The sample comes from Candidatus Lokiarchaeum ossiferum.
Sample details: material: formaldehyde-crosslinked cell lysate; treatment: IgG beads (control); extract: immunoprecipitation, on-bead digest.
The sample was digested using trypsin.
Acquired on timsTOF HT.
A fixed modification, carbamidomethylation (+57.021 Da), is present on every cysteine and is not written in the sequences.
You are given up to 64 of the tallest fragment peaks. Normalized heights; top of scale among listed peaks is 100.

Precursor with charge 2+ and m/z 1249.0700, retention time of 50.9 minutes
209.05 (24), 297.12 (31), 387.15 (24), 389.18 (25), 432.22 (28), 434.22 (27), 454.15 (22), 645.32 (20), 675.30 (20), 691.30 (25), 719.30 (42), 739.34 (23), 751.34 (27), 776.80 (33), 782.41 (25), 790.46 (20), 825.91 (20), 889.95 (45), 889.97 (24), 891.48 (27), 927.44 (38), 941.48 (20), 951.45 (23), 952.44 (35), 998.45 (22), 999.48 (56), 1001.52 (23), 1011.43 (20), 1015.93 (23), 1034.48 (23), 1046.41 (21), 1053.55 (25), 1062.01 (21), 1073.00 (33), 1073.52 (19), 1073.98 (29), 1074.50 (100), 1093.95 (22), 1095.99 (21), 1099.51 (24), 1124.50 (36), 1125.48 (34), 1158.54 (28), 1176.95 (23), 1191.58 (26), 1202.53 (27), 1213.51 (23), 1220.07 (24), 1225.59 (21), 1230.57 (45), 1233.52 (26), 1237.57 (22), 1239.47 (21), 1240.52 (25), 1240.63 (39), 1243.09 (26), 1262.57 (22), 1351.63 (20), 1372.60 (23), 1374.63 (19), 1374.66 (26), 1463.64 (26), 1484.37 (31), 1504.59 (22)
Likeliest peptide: unidentified
Measured neutral mass: 2496.125 Da